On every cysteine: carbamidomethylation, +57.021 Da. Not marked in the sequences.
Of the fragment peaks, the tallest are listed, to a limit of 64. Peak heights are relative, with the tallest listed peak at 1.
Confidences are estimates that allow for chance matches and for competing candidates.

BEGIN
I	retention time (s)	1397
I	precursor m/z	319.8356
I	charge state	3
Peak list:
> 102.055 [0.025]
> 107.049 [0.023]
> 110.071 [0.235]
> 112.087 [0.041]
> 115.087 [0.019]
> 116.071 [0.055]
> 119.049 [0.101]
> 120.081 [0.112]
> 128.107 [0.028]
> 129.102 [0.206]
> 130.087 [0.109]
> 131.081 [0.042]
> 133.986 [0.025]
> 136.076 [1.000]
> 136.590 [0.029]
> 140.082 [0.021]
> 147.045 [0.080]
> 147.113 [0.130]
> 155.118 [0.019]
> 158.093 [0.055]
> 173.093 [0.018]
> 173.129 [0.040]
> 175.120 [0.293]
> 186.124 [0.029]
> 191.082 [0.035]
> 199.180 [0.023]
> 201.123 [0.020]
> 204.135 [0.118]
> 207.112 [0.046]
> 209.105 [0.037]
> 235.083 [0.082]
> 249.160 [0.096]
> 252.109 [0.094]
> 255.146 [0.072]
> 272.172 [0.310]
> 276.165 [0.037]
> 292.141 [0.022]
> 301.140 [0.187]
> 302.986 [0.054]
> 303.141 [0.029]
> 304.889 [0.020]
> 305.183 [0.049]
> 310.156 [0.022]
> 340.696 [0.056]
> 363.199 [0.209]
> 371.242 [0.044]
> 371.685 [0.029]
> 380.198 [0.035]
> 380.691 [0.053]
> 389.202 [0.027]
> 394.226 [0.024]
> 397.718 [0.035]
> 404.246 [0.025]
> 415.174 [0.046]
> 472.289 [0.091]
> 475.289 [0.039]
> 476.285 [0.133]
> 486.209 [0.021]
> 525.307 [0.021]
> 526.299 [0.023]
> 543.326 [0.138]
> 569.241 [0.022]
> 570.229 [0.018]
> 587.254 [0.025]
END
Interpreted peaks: 110.071 (imm H) | 112.087 (imm R-NH3) | 136.076 (imm Y) | 136.590 (y2 2+) | 158.093 (y1-NH3) | 173.093 (int(AT)) | 173.129 (int(TV-CO)) | 175.120 (y1) | 186.124 (y3 2+) | 201.123 (int(TV)) | 209.105 (int(HA)) | 252.109 (int(NH)) | 255.146 (y2-NH3) | 272.172 (y2) | 340.696 (y6 2+) | 371.242 (y3) | 389.202 (y7-NH3 2+) | 397.718 (y7 2+) | 415.174 (b3) | 472.289 (y4) | 486.209 (b4) | 526.299 (y5-NH3) | 543.326 (y5) | 569.241 (b5-H2O) | 570.229 (b5-NH3) | 587.254 (b5)
Likeliest peptide: YNHATVPR
Assignment confidence: firm
Mods: none | Molecular formula: C42H64N14O12 | Mass error: +2.2 ppm | Bonds covered: 7 of 7 | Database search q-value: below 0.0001 | Neutral mass: 956.485 Da

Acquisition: This sample is of Bombyx mori origin. Sample conditions: material: whole animal; time: pupa, day 3 post-pupation; stage: pupa. Protein digestion was performed with trypsin. Which instrument and fragmentation? Orbitrap Exploris 480 and HCD.